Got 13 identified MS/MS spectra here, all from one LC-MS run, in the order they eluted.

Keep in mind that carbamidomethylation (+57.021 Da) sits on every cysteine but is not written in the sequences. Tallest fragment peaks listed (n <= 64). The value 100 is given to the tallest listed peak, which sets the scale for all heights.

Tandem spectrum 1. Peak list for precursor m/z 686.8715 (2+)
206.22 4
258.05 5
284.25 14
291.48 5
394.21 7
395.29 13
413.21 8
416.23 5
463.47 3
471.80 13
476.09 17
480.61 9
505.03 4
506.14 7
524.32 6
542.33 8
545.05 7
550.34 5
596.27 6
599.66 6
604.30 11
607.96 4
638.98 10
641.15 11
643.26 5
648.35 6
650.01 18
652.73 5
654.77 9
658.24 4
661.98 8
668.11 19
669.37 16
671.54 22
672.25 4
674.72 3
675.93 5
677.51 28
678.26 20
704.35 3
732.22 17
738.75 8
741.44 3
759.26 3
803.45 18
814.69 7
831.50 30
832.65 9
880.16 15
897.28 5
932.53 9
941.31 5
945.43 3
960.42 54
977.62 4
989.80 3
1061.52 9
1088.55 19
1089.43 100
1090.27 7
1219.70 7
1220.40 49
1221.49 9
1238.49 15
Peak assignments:
y2+ +MK(+6.02) 284.25
y3+ +E 413.21
y4+ +E 542.33
y5+ +V 641.15
y7+ +QQ 897.28
b4+ 476.09
b5+ +Q 604.30
b6+ +Q 732.22
b7+ +V 831.50
b8+ +E 960.42
b8++ 480.61
b9+ +E 1089.43
b10+ +M 1220.40
a2+ 206.22
a6+ 704.35
a7+ 803.45
a9+ 1061.52
precursor-H2O++ 677.51
b7+ iso1 832.65
b9+ iso1 1090.27
b10+ iso1 1221.49
Best match: R(+6.02)ALEQQVEEMK(+6.02) (confidence 99%)
Matched intensity: 55% | Protein's organism: Mus musculus

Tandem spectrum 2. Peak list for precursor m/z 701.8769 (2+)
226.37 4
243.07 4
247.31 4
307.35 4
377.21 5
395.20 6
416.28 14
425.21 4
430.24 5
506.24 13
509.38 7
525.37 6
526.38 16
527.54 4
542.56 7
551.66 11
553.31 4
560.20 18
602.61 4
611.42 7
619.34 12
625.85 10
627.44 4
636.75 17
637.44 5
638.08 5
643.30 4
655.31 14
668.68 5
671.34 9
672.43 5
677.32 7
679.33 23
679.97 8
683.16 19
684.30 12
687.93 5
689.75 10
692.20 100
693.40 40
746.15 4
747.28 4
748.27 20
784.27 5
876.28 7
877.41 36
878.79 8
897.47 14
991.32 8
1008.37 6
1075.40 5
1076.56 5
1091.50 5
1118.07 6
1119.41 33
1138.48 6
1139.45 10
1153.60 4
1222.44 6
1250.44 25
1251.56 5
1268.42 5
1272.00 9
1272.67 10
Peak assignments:
y4+ 526.38
y5+ +E 655.31
y6+ +E 784.27
y7+ +L 897.47
y9+ +LE 1139.45
b3+ +TR(+6.02)L 377.21
b4+ +E 506.24
b5+ +L 619.34
b6+ +E 748.27
b7+ +E 877.41
b8+ +N 991.32
b9+ +Q 1119.41
b9++ 560.20
b10+ +M 1250.44
b10++ 625.85
y3-NH3+ 395.20
y8-H2O+ 1008.37
a9+ 1091.50
y4+ iso1 527.54
b10+ iso1 1251.56
Best match: TR(+6.02)LELEENQMK(+6.02) (confidence 99%)
Matched intensity: 38% | Protein's organism: Mus musculus

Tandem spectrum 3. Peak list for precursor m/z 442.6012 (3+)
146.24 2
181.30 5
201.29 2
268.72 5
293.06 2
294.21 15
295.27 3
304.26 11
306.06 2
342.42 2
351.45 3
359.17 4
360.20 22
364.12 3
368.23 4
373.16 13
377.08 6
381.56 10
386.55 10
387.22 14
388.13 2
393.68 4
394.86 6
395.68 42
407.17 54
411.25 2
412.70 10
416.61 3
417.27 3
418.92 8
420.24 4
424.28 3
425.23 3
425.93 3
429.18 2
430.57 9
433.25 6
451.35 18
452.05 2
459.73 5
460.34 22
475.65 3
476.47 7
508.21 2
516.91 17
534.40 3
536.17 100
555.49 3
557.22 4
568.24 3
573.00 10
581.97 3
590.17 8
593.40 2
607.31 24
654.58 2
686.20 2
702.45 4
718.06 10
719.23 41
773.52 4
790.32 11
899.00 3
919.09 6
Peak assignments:
y2+ +LR(+6.02) 294.21
y3+ +L 407.17
y4+ +E 536.17
y5+ +A 607.31
y5++ 304.26
b3+ +K(+6.02)LE 377.08
b6+ +VNE 719.23
b7+ +A 790.32
b7++ 395.68
b8++ +E 460.34
b9++ +L 516.91
b10++ +L 573.00
b7-H2O++ 386.55
b8-H2O++ 451.35
Best match: K(+6.02)LEVNEAELLR(+6.02) (confidence 99%)
Matched intensity: 61% | Protein's organism: Mus musculus

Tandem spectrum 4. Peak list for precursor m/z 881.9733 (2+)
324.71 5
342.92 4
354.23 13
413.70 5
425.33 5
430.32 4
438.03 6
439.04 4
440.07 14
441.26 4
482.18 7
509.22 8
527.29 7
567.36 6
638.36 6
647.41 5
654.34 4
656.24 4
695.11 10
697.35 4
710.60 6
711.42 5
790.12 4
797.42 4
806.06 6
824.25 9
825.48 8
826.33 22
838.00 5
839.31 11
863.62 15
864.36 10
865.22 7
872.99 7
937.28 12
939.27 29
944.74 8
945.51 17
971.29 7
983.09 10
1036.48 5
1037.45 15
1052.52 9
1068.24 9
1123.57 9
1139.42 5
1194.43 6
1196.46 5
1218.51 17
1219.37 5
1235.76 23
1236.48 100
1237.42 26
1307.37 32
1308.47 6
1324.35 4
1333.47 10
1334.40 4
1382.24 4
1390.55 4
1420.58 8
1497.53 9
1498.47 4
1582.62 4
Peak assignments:
y7+ 939.27
y8+ +I 1052.52
y9+ +S 1139.42
y10+ +P 1236.48
y11+ +A 1307.37
y11++ 654.34
y12+ +L 1420.58
b4+ 342.92
b6+ +LA 527.29
b9+ +PSI 824.25
b14+ 1497.53
y10-H2O+ 1218.51
b5-H2O+ 438.03
b6-H2O+ 509.22
a15+ 1582.62
precursor-H2O++ 872.99
y10+ iso1 1237.42
y11+ iso1 1308.47
b14+ iso1 1498.47
Best match: LASALAPSIYEHEDIK(+6.02) (confidence 99%)
Matched intensity: 45% | Protein's organism: Mus musculus

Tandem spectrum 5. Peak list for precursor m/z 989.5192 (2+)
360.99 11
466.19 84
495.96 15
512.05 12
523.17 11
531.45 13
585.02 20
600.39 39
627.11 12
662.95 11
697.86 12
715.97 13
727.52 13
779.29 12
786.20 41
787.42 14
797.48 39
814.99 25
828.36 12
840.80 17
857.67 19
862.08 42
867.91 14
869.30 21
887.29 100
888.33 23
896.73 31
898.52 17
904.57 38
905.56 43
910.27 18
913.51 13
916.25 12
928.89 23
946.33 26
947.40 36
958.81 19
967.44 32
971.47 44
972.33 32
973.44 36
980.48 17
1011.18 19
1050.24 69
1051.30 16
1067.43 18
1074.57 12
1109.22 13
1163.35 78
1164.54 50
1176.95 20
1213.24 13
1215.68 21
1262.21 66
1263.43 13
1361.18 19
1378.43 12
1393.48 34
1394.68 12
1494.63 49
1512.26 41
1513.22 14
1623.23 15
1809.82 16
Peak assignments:
y4+ 466.19
y5+ +K(+6.02) 600.39
y7+ +GE 786.20
y8+ +T 887.29
y9+ +Y 1050.24
y10+ +L 1163.35
y11+ +V 1262.21
y12+ +M 1393.48
y13+ +T 1494.63
y15++ +VE 862.08
y16+ +S 1809.82
y16++ 905.56
b6+ 585.02
b7+ +M 715.97
b8+ +V 814.99
b13+ 1378.43
b17++ 913.51
y8-H2O+ 869.30
b9-H2O+ 910.27
precursor-H2O++ 980.48
y8+ iso1 888.33
y9+ iso1 1051.30
y10+ iso1 1164.54
y12+ iso1 1394.68
Best match: APSVETMVLYTGEK(+6.02)PSEK(+6.02) (confidence 99%)
Matched intensity: 53% | Protein's organism: Mus musculus

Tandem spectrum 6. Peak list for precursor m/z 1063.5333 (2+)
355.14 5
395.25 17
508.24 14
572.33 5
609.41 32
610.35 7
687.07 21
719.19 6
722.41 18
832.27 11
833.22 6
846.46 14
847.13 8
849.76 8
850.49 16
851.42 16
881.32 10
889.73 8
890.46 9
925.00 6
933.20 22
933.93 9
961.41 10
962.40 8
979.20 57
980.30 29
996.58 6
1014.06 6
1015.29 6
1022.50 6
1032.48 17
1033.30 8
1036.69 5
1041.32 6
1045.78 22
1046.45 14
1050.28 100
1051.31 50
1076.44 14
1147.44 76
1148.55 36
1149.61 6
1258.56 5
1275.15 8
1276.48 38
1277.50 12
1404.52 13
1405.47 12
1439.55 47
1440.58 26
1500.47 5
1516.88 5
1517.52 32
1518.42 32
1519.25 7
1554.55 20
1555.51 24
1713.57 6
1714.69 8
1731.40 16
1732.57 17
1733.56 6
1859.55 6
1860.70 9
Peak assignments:
y4+ 395.25
y5+ +L 508.24
y6+ +T 609.41
y7+ +I 722.41
y10+ +PQE 1076.44
y11+ +A 1147.44
y12+ +E 1276.48
y13+ +Y 1439.55
y14+ +D 1554.55
y15++ +H 846.46
y16++ +S 889.73
y17++ +S 933.20
b5+ 572.33
b6+ +D 687.07
b7+ +Y 850.49
b9+ +EA 1050.28
b11+ +PQ 1275.15
b12+ +E 1404.52
b13+ +I 1517.52
b15+ +TL 1731.40
b17+ +GA 1859.55
y12-H2O+ 1258.56
b7-H2O+ 832.27
b13-NH3+ 1500.47
b15-H2O+ 1713.57
b15-NH3+ 1714.69
y9-H2O+ or b8-H2O+ 961.41
b8+ or y9+ 979.20
y6+ iso1 610.35
b9+ iso1 1051.31
y11+ iso1 1148.55
y12+ iso1 1277.50
b12+ iso1 1405.47
y13+ iso1 1440.58
b13+ iso1 1518.42
b15+ iso1 1732.57
b17+ iso1 1860.70
Best match: LFSSHDYEAPQEITLGANK(+6.02) (confidence 99%)
Matched intensity: 76% | Protein's organism: Mus musculus

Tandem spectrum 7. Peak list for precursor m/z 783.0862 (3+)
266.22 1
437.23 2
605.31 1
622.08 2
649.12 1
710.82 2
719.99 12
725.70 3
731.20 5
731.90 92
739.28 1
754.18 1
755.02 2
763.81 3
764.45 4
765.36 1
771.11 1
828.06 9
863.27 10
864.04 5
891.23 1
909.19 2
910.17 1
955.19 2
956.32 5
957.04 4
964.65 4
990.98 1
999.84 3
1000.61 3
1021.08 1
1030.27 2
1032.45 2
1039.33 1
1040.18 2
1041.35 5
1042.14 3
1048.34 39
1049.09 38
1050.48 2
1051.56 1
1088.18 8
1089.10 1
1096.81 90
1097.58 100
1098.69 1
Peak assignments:
y10+ 1050.48
y13++ +PER(+6.02) 719.99
y15++ +SE 828.06
y16++ +A 863.27
y17++ +W 956.32
y18++ +S 999.84
y19++ +P 1048.34
y20++ +P 1096.81
y20+++ 731.90
b20++ 1041.35
y20-H2O++ 1088.18
y10+ iso1 1051.56
Best match: GPPPSWASEPER(+6.02)PSILSASELK(+6.02) (confidence 90%)
Matched intensity: 58% | Protein's organism: Mus musculus

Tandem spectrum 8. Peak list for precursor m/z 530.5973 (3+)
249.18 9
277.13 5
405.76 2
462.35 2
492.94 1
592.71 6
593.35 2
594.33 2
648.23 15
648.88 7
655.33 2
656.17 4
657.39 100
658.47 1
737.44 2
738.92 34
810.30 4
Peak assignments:
y6+ 810.30
y9++ +NFI 592.71
y10++ +E 657.39
y11++ +Y 738.92
b2+ +LY 277.13
y10-H2O++ 648.23
a2+ 249.18
Best match: LYENFISEFEHR(+6.02) (confidence 99%)
Matched intensity: 88% | Protein's organism: Mus musculus

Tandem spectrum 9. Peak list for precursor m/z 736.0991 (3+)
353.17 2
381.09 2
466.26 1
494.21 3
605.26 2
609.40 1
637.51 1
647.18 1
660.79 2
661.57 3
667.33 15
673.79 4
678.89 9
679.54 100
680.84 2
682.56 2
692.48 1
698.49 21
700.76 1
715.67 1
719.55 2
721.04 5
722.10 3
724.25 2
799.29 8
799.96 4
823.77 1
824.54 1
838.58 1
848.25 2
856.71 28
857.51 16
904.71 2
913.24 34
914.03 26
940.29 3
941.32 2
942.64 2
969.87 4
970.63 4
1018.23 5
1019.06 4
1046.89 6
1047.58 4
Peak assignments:
y5+ 605.26
y14++ 799.29
y15++ +D 856.71
y16++ +L 913.24
y18+++ +PI 679.54
y19+++ +G 698.49
b5+ 494.21
Best match: IGPILDNSTLQSEVK(+6.02)PILEK(+6.02) (confidence 90%)
Matched intensity: 57% | Protein's organism: Mus musculus

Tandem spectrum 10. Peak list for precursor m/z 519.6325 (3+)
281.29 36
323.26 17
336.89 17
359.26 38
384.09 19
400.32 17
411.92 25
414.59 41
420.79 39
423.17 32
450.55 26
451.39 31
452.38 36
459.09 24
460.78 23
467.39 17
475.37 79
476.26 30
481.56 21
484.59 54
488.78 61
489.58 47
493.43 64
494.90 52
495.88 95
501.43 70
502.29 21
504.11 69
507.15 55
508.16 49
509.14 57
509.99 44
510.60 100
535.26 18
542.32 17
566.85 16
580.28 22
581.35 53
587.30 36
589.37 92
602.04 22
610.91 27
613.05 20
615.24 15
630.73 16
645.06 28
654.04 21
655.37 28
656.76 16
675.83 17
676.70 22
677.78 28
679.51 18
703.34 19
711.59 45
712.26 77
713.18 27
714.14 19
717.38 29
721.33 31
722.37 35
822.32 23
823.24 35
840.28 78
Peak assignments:
y3+ +GLK(+6.02) 323.26
y4+ +E 452.38
y5+ +E 581.35
y6+ +M 712.26
y7+ +Q 840.28
y7++ 420.79
y8++ +Q 484.59
y11++ +DLL 655.37
y12++ +K(+6.02) 722.37
b5+ 589.37
b6+ +Q 717.38
b6++ 359.26
b7++ +Q 423.17
b8++ +M 488.78
b12++ 703.34
y6+ iso1 713.18
Best match: IK(+6.02)DLLQQMEEGLK(+6.02) (confidence 99%)
Matched intensity: 30% | Protein's organism: Mus musculus

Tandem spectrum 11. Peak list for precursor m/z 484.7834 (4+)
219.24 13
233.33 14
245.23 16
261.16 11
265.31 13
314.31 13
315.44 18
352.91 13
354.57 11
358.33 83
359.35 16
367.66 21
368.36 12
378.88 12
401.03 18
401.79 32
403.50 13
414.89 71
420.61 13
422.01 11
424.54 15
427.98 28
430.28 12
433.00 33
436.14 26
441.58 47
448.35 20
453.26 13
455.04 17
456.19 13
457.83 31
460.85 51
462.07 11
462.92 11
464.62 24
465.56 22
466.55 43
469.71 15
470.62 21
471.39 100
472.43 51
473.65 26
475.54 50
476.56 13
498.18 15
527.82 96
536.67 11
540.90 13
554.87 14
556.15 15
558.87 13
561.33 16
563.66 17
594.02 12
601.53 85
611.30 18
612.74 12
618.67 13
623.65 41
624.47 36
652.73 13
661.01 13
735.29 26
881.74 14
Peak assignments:
y2+ +K(+6.02)R(+6.02) 315.44
y3+ +D 430.28
y6++ +GEV 358.33
y7++ +L 414.89
y8++ +I 471.39
y9++ +L 527.82
y10++ +F 601.53
b6+ 735.29
b6++ 368.36
b7++ +F 441.58
b8++ +L 498.18
b9++ +I 554.87
b10++ +L 611.30
Best match: LK(+6.02)DEGWFLILGEVDK(+6.02)R(+6.02) (confidence 99%)
Matched intensity: 37% | Protein's organism: Mus musculus

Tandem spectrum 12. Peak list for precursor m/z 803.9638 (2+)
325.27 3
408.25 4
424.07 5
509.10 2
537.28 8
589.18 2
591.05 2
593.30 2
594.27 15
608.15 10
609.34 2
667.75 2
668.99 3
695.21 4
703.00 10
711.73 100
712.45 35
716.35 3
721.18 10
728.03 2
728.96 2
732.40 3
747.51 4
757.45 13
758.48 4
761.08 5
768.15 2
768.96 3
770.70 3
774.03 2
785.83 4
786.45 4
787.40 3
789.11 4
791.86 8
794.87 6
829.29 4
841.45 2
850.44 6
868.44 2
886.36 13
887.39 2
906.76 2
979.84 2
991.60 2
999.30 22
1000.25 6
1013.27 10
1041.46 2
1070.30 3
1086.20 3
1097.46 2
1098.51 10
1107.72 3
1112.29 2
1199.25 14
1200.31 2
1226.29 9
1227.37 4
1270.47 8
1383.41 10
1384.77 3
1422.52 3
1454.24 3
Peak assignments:
y4+ 408.25
y5+ +E 537.28
y6+ +G 594.27
y7+ +Y 757.45
y8+ +E 886.36
y9+ +L 999.30
y10+ +V 1098.51
y11+ +Q 1226.29
y13+ +PV 1422.52
y13++ 711.73
b5+ 509.10
b6+ +V 608.15
b7+ +L 721.18
b8+ +E 850.44
b9+ +Y 1013.27
b10+ +G 1070.30
b11+ +E 1199.25
b12+ +A 1270.47
b13+ +I 1383.41
b6-NH3+ 591.05
y13-H2O++ or b7-H2O+ 703.00
precursor-H2O++ 794.87
b6+ iso1 609.34
y7+ iso1 758.48
y8+ iso1 887.39
y9+ iso1 1000.25
b11+ iso1 1200.31
y11+ iso1 1227.37
Best match: LAPVQVLEYGEAIAK(+6.02) (confidence 99%)
Matched intensity: 69% | Protein's organism: Mus musculus

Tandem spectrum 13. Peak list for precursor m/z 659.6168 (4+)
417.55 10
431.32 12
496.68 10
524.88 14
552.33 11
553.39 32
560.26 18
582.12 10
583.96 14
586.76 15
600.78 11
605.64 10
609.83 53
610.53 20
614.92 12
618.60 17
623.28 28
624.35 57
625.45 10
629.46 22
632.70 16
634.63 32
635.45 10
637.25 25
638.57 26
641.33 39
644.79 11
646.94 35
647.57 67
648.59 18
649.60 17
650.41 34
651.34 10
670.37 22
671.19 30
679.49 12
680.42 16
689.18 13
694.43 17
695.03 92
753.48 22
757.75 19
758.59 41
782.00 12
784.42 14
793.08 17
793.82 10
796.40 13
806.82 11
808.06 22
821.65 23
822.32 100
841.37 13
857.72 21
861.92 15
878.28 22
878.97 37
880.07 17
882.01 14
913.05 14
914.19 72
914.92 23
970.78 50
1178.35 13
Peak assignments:
y6+ 624.35
y7+ +A 695.03
y8+ +L 808.06
y15++ 758.59
y16++ +A 793.82
y17++ +G 822.32
b9++ 496.68
b13++ 638.57
b14++ +T 689.18
b18++ 914.19
b18+++ 609.83
b19++ +L 970.78
b19+++ 647.57
y6+ iso1 625.45
Best match: SK(+6.02)DDQVTVIGAGVTLHEALAAAESLK(+6.02) (confidence 90%)
Matched intensity: 40% | Protein's organism: Mus musculus

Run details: The sample was obtained from Mus musculus. Cleavage enzyme: trypsin. Instrument of acquisition: LTQ Orbitrap. Low-resolution MS/MS; allow 0.5 m/z on fragment masses.